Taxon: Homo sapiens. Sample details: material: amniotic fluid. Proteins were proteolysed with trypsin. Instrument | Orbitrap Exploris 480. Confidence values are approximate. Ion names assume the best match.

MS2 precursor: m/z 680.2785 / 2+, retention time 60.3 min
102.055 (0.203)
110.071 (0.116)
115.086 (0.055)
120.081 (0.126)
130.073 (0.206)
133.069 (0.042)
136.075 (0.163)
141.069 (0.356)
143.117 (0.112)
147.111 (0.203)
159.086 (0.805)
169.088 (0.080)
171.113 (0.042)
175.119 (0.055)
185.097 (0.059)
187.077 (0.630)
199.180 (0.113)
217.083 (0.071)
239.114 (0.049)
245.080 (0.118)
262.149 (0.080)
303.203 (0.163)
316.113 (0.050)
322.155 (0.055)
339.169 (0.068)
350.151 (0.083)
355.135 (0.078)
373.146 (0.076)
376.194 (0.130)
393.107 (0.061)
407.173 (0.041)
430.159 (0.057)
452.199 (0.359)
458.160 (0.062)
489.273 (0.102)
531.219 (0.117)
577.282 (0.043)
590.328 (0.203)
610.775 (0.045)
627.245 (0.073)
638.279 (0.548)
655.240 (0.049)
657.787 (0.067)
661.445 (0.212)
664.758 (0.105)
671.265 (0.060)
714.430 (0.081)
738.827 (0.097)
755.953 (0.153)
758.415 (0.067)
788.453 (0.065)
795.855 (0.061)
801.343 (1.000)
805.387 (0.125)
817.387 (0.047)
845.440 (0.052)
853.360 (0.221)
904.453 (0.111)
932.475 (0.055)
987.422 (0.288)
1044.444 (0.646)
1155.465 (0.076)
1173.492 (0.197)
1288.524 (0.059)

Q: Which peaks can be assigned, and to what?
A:
- y(1), 147.11
- y(3), 303.20
- y(4), 452.20
- y(5), 638.28
- y(6), 801.34
- y(7), 987.42
- y(8), 1044.44
- y(9), 1173.49
- y(10), 1288.52
- b(3), 316.11
- y(9)-H2O, 1155.47
- WC[Methylthio]G internal, 393.11
- GWY internal, 407.17
- imm. E, 102.06
- imm. Y, 136.08

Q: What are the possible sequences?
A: ADEGWYWC[Methylthio]GVK
Estimated confidence: 99%

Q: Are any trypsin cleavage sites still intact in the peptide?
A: None present.

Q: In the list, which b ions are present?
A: b3.